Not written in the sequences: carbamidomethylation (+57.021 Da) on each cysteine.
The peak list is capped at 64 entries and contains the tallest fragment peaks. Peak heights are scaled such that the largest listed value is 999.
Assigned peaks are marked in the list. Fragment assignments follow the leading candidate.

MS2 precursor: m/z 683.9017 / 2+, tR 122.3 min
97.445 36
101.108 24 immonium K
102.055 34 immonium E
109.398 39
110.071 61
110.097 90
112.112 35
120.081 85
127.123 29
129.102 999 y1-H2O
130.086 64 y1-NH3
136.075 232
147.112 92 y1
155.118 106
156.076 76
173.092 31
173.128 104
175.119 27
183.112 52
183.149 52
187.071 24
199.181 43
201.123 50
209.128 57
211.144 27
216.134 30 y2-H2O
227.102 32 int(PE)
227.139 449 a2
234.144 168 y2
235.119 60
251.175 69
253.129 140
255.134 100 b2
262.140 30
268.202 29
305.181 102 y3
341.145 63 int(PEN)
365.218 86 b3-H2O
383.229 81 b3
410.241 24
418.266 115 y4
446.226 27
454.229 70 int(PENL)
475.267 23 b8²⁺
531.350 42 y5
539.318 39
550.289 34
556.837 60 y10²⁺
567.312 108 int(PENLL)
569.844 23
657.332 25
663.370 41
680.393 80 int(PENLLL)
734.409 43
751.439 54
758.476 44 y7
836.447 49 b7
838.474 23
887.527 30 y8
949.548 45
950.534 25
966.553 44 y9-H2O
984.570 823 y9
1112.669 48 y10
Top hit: (+26)-DLKPENLLLASK - likely

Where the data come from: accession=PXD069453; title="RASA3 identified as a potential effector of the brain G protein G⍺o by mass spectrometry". In terms of species, the sample is from Mus musculus. Protein digestion was performed with trypsin. Which instrument and fragmentation? Q Exactive Plus and HCD.